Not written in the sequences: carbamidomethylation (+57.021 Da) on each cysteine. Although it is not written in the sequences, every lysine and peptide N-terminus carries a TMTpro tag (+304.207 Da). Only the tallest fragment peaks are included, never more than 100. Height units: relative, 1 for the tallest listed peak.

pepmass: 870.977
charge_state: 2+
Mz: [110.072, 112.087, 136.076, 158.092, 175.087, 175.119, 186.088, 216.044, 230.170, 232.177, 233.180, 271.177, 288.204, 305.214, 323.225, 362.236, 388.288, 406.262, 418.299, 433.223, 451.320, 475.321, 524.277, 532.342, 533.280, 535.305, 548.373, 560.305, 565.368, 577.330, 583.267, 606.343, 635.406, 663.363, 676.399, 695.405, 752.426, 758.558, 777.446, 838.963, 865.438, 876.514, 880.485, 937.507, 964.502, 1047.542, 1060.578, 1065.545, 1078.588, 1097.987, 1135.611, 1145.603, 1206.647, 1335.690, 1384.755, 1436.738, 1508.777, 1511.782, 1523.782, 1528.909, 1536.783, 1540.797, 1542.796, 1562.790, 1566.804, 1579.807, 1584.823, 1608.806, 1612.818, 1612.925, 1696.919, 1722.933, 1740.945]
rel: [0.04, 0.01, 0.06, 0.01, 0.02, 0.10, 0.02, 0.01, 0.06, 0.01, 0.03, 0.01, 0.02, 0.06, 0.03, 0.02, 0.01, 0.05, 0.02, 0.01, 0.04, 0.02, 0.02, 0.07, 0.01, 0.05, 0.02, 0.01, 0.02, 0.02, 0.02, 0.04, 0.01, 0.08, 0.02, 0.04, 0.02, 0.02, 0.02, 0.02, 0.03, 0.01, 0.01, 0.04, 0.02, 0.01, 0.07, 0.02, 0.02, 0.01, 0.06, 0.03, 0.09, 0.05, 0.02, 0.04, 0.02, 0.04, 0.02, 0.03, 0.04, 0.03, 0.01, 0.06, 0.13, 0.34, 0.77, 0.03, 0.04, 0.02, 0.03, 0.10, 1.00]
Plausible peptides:
1. TEAGW(ox)VTVTSTLR (prob. 90%)
Modifications: oxidation on W5; Monoisotopic mass: 1739.9379 Da; Intensity explained: 43%; Cleavages seen: 10 of 12; Organism: Python bivittatus; Order not fixed by the main ion series: T9-T11
Peak annotations:
112.087,R-17 immonium
158.092,y1-17
175.119,y1
271.177,y2-17
288.204,y2
305.214,tag ion
406.262,b1
535.305,b2
560.305,y5-17
577.330,y5
606.343,b3
663.363,b4
676.399,y6
777.446,y7
865.438,b5
876.514,y8
964.502,b6
1047.542,b7-18
1060.578,y9-18
1065.545,b7
1078.588,y9
1135.611,y10
1206.647,y11
1335.690,y12
1740.945,precursor

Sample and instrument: Species sampled: Python bivittatus. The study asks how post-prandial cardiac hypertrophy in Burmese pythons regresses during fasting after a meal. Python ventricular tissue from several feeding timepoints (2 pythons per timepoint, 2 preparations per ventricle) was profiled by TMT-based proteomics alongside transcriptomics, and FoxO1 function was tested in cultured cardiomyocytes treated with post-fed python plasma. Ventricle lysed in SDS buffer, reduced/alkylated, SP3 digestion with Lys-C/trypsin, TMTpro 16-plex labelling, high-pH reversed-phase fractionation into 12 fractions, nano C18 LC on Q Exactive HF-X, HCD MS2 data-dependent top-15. Conditions of this sample: material: heart ventricle tissue; mixed: pooled feeding timepoints (TMT multiplex). The digesting enzyme was trypsin. Spectrometer: Q Exactive HF-X. The software merged each recognised isotope cluster into one peak at charge 1.